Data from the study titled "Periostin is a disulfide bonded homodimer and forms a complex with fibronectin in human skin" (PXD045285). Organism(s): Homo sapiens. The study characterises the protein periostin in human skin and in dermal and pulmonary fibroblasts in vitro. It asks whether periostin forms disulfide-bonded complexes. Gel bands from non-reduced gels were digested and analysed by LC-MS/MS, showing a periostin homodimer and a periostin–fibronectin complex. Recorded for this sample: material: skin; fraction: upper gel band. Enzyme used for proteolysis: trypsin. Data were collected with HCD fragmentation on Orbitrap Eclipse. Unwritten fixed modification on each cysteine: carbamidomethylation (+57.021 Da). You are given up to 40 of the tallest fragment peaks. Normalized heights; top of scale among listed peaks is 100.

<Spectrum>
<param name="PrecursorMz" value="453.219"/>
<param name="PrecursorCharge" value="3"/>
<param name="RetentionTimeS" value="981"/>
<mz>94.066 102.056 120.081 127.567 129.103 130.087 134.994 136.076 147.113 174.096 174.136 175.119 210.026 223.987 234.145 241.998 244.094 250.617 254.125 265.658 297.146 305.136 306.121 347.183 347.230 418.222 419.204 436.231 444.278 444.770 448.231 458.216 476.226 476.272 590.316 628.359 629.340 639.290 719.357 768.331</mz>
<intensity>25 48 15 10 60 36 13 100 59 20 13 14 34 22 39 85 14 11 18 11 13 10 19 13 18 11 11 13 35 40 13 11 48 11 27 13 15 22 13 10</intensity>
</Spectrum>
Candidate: RW[Trp->Kynurenin]EYENELSK
Conf.: 0.90
Mods: oxidation to kynurenine on W2; Cleavages seen: 8 of 9; Order taken from the database: R1-W2
Assignments: 102.056: immonium E, 129.103: y1-18, 130.087: y1-17, 136.076: immonium Y, 147.113: y1, 174.096: b2^2, 234.145: y2, 244.094: internal EN, 347.183: b2, 347.230: y3, 448.231: a3, 458.216: b3-18, 476.226: b3, 476.272: y4, 590.316: y5, 639.290: b4, 719.357: y6, 768.331: b5